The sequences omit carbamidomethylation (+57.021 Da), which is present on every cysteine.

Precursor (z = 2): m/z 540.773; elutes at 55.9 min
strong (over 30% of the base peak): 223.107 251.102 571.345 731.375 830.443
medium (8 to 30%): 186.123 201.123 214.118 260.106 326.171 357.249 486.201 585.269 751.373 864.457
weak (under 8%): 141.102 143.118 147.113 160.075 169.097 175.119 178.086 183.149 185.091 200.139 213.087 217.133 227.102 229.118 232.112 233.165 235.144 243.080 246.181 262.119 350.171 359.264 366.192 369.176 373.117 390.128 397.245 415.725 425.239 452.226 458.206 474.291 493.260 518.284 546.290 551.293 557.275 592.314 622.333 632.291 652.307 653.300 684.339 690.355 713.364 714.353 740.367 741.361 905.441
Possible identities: {"SYVCPDLVK": "secure"}
Modified residues: only the fixed ones
Monoisotopic mass: 1079.5321 Da
Intensity explained: 65%
Backbone bonds with an ion: 7 of 8
Taxon: Homo sapiens
Neutral mass: 1079.531 Da
Residues whose order the peaks leave open: S1-Y2
Marked peaks:
147.11  y1
185.09  int(PD-CO)
201.12  int(DL-CO)
213.09  int(PD)
223.11  a2
229.12  int(DL)
232.11  int(VC-CO)
246.18  y2
251.10  b2
260.11  int(VC)
326.17  int(PDL)
350.17  b3
359.26  y3
366.19  y6++
373.12  int(CPD)
415.73  y7++
425.24  int(PDLV)
474.29  y4
486.20  int(CPDL)
571.35  y5
713.36  y6-H2O
714.35  y6-NH3
731.38  y6
830.44  y7

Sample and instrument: The sample analysed here came from Homo sapiens. Conditions of this sample: strain: NB4; material: cells; medium: RPMI-1640; method: label-free nanoLC-MS/MS, Q Exactive, Top10 HCD. The peptide ions were fragmented by HCD.